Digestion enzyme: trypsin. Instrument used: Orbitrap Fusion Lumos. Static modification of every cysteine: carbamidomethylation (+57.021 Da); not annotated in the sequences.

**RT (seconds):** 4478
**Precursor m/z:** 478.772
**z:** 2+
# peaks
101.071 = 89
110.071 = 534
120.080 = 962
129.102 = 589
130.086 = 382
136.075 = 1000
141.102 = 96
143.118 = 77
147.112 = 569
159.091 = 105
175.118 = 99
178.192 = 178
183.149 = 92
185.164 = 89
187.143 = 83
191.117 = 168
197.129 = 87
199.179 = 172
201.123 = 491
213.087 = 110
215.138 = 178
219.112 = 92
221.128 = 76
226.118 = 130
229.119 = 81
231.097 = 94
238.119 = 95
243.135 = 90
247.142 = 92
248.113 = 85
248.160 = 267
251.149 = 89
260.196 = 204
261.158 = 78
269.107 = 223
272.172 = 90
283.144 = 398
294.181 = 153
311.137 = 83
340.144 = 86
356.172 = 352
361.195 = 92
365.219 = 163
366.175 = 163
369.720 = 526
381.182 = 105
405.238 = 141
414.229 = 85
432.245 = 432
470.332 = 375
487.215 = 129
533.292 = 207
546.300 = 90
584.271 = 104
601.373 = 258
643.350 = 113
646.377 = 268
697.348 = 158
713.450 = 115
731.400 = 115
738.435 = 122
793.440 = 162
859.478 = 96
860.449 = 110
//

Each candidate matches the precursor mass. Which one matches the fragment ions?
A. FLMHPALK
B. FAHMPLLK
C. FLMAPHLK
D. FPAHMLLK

It is B, FAHMPLLK.

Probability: 0.99
Matched peaks:
immonium H	110.071
immonium F	120.080
y(1)-H2O	129.102
y(1)-NH3	130.086
y(1)	147.112
a(2)	191.117
b(2)	219.112
y(2)	260.196
int(AHM)	340.144
b(3)	356.172
y(6)^2	369.720
y(7)^2	405.238
y(4)	470.332
b(4)	487.215
b(5)	584.271
y(5)	601.373
b(6)	697.348
y(6)	738.435